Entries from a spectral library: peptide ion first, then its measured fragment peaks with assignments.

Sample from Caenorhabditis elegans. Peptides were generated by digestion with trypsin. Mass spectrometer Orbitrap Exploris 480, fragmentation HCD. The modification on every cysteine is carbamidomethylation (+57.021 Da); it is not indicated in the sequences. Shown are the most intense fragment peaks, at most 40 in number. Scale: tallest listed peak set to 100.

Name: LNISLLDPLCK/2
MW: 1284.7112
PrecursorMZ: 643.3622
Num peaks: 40
120.080 14
129.102 19 y1-H2O
130.086 9 y1-NH3
136.075 10
147.112 29 y1
155.081 20
173.091 54
183.076 23
201.087 27
211.107 14 b2-NH3
216.096 30
217.133 14
228.134 59 b2
234.121 9
245.127 10
284.124 12
294.180 16
307.142 20 y2
335.134 19
363.168 11
380.154 12
381.141 13
391.232 100
398.162 12
399.160 11
479.230 10
517.277 44 y4
545.235 29
592.276 36
595.281 9
609.297 34
632.305 18 y5
722.385 53
745.396 12
858.486 11
869.452 43
945.503 39 y8
983.492 25
1084.547 14
1085.539 19
Probability: 0.99

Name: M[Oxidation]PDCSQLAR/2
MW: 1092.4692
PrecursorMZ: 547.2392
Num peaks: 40
122.926 5
127.086 14
129.065 6
129.101 20
141.064 6
147.112 8
153.103 6
166.060 9
175.119 25 y1
181.097 12 b2-CH4SO
200.074 8
224.526 5
245.095 9 b2
246.126 9
246.155 21 y2
251.149 16
268.090 9
359.239 14 y3
473.722 33 y8++
487.300 11 y4
506.231 13
515.240 100 parent-CH4SO++
525.485 6
529.270 8
538.235 15 parent-H2O++
540.258 14
540.510 10
574.328 21 y5
705.320 7
713.992 7
714.321 18
714.655 15
714.995 10
722.408 6
734.353 31 y6
780.807 6
844.392 32
848.285 7
849.381 32 y7
946.433 32 y8
Probability: 0.99

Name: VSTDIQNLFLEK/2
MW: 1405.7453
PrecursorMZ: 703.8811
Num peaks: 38
120.080 44 immonium F
129.101 41 y1-H2O
130.086 20 y1-NH3
141.101 24
147.113 52 y1
154.384 18
159.112 56 a2
161.683 15
171.076 31 ST-H2O internal
181.110 21
187.107 64 b2
187.143 17
189.086 37 ST internal
201.122 31
216.096 45
217.082 29 TD internal
230.117 15
258.108 22
258.144 29 y2-H2O
261.159 15 LF internal
276.154 26 y2
284.590 19
286.099 22 STD-H2O internal
304.112 27 STD internal
389.242 28 y3
403.182 41 b4
536.305 78 y4
586.327 72
625.267 18
714.379 23
763.434 59 y6
813.455 32
874.462 37 y7-NH3
891.489 100 y7
1004.568 47 y8
1119.603 60 y9
1220.647 49 y10
1307.677 60 y11
Probability: 0.99

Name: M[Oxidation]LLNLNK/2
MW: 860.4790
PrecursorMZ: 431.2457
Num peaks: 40
120.081 13
129.102 79 y1-H2O
130.031 7
130.085 17 y1-NH3
141.101 10
143.118 15
147.112 35 y1
169.133 38
175.118 17
183.076 10
197.128 9 b2-CH4SO
199.180 11
200.102 26
200.139 10 LN-CO internal
226.117 23
228.133 26 LN internal
233.131 100 a2
237.158 7
244.129 12 y2-NH3
261.126 26 b2
261.154 30 y2
306.157 8
310.210 8 b3-CH4SO
341.217 8 LLN internal
351.200 10
362.719 13
374.239 15 y3
390.735 8
399.245 77 parent-CH4SO++
464.288 7
471.257 9 y4-NH3
488.280 43 y4
537.340 10 b5-CH4SO
548.285 17
601.364 75 y5
641.368 15
661.363 26
714.461 22
715.455 9
724.432 45
Probability: 0.99

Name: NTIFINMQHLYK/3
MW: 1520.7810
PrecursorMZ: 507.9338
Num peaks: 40
120.080 100 immonium F
129.065 13
129.101 26 y1-H2O
130.086 19 y1-NH3
136.075 22 immonium Y
143.081 23
147.112 33 y1
169.096 14
171.076 34
171.148 10
187.143 36 TI-CO internal
188.102 45 a2
197.127 16 TI-H2O internal
198.086 19 b2-H2O
201.122 15
215.138 12 TI internal
216.097 40 b2
228.132 11 IN internal
233.164 95 IF-CO internal
251.149 11 HL internal
261.159 35 IF internal
284.159 12
310.175 24 y2
311.170 20 b3-H2O
375.200 15 FIN internal
423.260 10 y3
467.232 20 y7++
511.205 10 NMQH internal
523.773 22 y8++
557.302 21
560.317 22 y4
597.307 33 y9++
624.290 19
671.360 10
688.382 15
705.832 11
819.410 23 y6
933.456 81 y7
944.433 10
1046.542 29 y8
Probability: 0.99